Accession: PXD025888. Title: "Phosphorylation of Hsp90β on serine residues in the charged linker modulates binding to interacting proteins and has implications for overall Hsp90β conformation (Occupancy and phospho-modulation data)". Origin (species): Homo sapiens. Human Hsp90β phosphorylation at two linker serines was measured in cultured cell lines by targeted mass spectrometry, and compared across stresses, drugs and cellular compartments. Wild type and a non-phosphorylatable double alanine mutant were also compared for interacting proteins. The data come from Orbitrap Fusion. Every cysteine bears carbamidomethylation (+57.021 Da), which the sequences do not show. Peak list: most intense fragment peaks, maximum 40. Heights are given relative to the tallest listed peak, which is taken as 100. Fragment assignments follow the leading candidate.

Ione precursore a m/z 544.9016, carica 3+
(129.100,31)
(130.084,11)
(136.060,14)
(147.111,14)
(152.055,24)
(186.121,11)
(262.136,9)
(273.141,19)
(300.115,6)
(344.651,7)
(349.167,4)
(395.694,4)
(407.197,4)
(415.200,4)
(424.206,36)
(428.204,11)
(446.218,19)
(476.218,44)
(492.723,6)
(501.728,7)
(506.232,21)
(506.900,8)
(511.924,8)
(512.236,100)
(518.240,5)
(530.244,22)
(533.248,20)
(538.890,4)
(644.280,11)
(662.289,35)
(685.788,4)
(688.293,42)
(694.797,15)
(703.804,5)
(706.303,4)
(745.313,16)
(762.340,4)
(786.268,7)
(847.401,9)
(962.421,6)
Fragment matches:
y1: 147.11
y2: 262.14
y3: 349.17
y4: 446.22
y5: 533.25
y6: 662.29
y7++: 395.69
y8: 847.40
y8++: 424.21
y9: 962.42
y10++: 530.24
b3: 407.20
b6: 786.27
y1-H2O: 129.10
y1-NH3: 130.08
y4-H2O: 428.20
y6-H2O: 644.28
y8-H2O++: 415.20
b4-H3PO4: 476.22
b6-H3PO4: 688.29
b6-H3PO4++: 344.65
b7-H3PO4: 745.31
b9-H3PO4++: 501.73
b13-H3PO4++: 694.80
p-H3PO4+++: 512.24
p-H2O+++: 538.89
GK internal: 186.12
PSD internal: 300.12
Ranked matches:
1) RSYS[Phospho]PDGKESPSDK 0.98
Chemical formula: C64H102N19O29P | Intensity explained: 81% | Bonds covered: 11 of 13 | Source protein: Matrin-3 (MATR3, P43243) | Residues: 595-608